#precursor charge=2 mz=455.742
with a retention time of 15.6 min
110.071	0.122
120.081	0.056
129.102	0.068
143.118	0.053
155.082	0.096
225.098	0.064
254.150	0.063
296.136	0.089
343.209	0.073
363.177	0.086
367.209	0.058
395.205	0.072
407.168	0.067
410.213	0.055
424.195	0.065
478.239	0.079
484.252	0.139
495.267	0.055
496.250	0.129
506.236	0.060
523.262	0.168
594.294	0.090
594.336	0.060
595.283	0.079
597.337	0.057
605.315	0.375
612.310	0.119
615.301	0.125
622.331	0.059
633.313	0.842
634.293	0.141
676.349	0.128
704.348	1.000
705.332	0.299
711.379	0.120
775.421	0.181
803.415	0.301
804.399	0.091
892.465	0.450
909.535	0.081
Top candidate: QAVQSHAVA
Posterior probability: 90%
Mods: none | Chemical formula: C38H63N13O13 | Share of listed intensity explained: 60% | Bonds covered: 3 of 8 | From protein: MICOS complex subunit MIC60 (IMMT, Q16891) | Organism: Homo sapiens | Neutral mass: 909.469 Da
Peak annotations:
110.071 → H immonium
225.098 → internal-SH
296.136 → internal-SHA
395.205 → internal-SHAV
424.195 → internal-QSHA
484.252 → y5
496.250 → b5-H2O
594.294 → y6-H2O
595.283 → y6-NH3
612.310 → y6
633.313 → b6-H2O
634.293 → b6-NH3
704.348 → b7-H2O
705.332 → b7-NH3
711.379 → y7
803.415 → b8-H2O
804.399 → b8-NH3

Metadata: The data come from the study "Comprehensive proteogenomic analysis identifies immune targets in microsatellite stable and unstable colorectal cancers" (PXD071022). Species sampled: Homo sapiens. Sample details: material: primary tumor tissue (colon); clinical group: colorectal adenocarcinoma; extract: HLA class I peptides (W6/32 immunoprecipitation). The peptides under study were measured in the absence of a protease digestion step. These spectra were measured on Orbitrap Ascend.